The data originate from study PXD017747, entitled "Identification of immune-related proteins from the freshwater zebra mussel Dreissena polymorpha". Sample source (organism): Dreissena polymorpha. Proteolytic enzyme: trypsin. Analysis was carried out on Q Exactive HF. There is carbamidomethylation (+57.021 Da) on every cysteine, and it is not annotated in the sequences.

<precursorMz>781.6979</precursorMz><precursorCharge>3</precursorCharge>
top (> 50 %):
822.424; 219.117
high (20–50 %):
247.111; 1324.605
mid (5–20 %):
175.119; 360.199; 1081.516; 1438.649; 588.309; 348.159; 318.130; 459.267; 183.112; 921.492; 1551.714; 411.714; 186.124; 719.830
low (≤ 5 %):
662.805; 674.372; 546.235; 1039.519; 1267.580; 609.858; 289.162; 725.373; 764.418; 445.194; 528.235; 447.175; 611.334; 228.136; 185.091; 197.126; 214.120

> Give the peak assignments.
175.119 [y1], 183.112 [b2-CH4SO], 219.117 [a2], 228.136 [int. LN], 247.111 [b2], 289.162 [y2], 318.130 [int. TTD], 348.159 [b3], 360.199 [y3], 411.714 [y7 2+], 445.194 [int. TDVE], 459.267 [y4], 588.309 [y5], 662.805 [y12 2+], 719.830 [y13 2+], 725.373 [y6], 822.424 [y7], 921.492 [y8], 1081.516 [y9], 1267.580 [y11], 1324.605 [y12], 1438.649 [y13], 1551.714 [y14]

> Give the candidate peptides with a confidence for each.
- M(+15.99)VTTDVELNGGECVPHEVANR (0.99)